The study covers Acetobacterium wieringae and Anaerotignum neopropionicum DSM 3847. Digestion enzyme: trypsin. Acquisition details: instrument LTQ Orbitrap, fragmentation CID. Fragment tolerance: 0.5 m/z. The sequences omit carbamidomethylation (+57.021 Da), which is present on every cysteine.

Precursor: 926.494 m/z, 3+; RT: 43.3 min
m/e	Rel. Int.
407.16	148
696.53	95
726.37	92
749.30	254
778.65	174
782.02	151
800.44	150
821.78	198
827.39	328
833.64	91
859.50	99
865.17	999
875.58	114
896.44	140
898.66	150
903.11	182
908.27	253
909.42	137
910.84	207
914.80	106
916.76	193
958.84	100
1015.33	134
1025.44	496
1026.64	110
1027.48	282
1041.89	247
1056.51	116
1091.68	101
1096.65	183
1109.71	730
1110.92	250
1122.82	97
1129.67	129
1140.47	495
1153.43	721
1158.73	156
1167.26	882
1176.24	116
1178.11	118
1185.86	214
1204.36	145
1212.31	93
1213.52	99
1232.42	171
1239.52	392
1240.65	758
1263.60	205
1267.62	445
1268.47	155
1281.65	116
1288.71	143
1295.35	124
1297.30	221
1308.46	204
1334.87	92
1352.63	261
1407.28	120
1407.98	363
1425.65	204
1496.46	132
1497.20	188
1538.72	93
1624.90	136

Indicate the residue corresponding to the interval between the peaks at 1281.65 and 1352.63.
Gap of 70.98 observed, consistent with residue mass 71.04 for alanine (A).

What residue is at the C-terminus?
That is lysine (K).

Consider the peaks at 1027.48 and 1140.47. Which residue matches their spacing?
For a gap of 112.99, the match is leucine or isoleucine (L/I), with residue mass 113.08.

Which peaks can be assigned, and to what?
y(3) (407.16), y(6) (749.30), y(7) (896.44), y(8) (1025.44), y(9) (1153.43), y(10) (1281.65), y(11) (1352.63), y(12) 2+ (726.37), y(13) (1538.72), y(18) 2+ (1041.89), y(19) 2+ (1109.71), y(20) 2+ (1167.26), y(20) 3+ (778.65), y(21) 2+ (1240.65), y(21) 3+ (827.39), y(22) 2+ (1297.30), y(22) 3+ (865.17), b(9) (1027.48), b(10) (1140.47), b(11) (1239.52), b(13) (1425.65), b(20) 2+ (1129.67), b(22) 2+ (1267.62), y(10)-H2O (1263.60), b(19)-H2O 2+ (1056.51)

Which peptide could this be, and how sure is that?
- AILFNHDSEIVSVAQKEFTQIYPK - 0.99

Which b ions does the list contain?
b9, b10, b11, b13, b20 and b22.

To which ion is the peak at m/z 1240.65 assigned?
The peak at m/z 1240.65 is the ion y(21) 2+, which here means the last 21 residues (FNHDSEIVSVAQKEFTQIYPK), charge 2+.

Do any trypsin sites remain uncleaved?
Total missed: 1 (after K16).

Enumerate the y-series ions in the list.
y3, y6, y7, y8, y9, y10, y11, y12, y13, y18, y19, y20, y21 and y22.